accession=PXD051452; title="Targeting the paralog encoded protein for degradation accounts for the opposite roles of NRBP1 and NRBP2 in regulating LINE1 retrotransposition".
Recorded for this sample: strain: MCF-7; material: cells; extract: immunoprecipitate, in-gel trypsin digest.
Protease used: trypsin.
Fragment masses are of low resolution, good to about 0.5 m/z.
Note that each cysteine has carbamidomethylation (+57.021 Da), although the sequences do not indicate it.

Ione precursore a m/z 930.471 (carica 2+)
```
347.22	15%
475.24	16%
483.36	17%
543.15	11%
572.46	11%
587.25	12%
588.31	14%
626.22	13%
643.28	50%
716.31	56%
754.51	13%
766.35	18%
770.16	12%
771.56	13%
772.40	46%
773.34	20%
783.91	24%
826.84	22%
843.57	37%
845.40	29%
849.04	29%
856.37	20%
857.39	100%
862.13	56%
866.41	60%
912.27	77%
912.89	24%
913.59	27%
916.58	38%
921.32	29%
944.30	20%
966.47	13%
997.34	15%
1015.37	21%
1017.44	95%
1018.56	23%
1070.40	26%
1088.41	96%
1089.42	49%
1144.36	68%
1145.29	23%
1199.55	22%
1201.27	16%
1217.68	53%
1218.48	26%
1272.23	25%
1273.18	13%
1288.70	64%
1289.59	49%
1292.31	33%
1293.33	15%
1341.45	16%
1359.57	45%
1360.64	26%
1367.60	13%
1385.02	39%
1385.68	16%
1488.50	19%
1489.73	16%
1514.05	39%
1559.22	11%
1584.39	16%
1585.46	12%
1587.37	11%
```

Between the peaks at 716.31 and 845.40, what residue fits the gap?
Gap 129.09: glutamate (E), residue mass 129.04.

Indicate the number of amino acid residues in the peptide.
It has 19 residues.

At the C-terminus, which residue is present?
Residue: lysine (K).

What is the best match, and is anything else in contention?
#1 GKDAEAAEATAEGALKAEK, 0.98

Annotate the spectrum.
857.39 b18++ | 1088.41 y11+ | 1017.44 y10+ | 1144.36 b12+ | 1288.70 y13+ | 716.31 y7+ | 1217.68 y12+ | 643.28 b7+ | 1289.59 y13+ isotope | 1089.42 y11+ isotope | 772.40 b8+ | 1359.57 y14+ | 916.58 y9+ | 843.57 b9+ | 921.32 precursor-H2O++ | 845.40 y8+ | 1360.64 y14+ isotope | 1145.29 b12+ isotope | 1018.56 y10+ isotope | 1199.55 y12-H2O+ | 1015.37 b11+ | 944.30 b10+ | 773.34 b8+ isotope | 1488.50 y15+ | 483.36 b5-H2O+ | 1385.68 b15+ | 475.24 y4+ | 997.34 b11-H2O+ | 347.22 y3+ | 588.31 y5+ | 1367.60 b15-H2O+ | 754.51 b8-H2O+ | 626.22 b7-NH3+ | 572.46 b6+